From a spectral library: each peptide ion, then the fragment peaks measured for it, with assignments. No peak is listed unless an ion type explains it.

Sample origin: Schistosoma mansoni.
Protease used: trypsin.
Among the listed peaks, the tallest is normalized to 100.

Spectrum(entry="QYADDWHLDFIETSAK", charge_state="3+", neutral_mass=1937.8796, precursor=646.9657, peak_mz=np.array([136.076, 147.113, 200.139, 201.123, 218.150, 264.133, 274.119, 305.182, 376.188, 406.229, 460.181, 535.276, 575.211, 795.422, 898.348, 910.451, 1023.537, 1126.459, 1160.593]), intensity=np.array([100, 48, 16, 99, 16, 17, 21, 24, 13, 34, 22, 23, 46, 22, 14, 43, 42, 56, 38]), assignment=["imm Y", "y1", "y2-18", "y2-17", "y2", "a2", "b2-18", "y3", "int LDF", "y4", "b4-18", "y5", "b5-18", "y7", "b7-18", "y8", "y9", "b9-18", "y10"])
Chance of being right: 99%

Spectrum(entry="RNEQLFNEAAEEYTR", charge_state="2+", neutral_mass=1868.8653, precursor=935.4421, peak_mz=np.array([136.076, 175.119, 259.139, 422.202, 439.231, 528.249, 568.272, 839.384, 926.430, 1003.501, 1031.491, 1102.517, 1173.567, 1229.545, 1285.571, 1302.605, 1342.637, 1431.654, 1470.686, 1696.748, 1713.764]), intensity=np.array([51, 100, 24, 22, 42, 23, 40, 38, 24, 22, 61, 23, 28, 36, 25, 48, 44, 36, 25, 21, 47]), assignment=["imm Y", "y1", "y2-17", "y3-17", "y3", "b4", "y4", "y7", "parent-18^2+", "a8", "b8", "b9", "b10", "y10", "b11-17", "b11", "y11", "b12", "y12", "y14-17", "y14"])
Chance of being right: 99%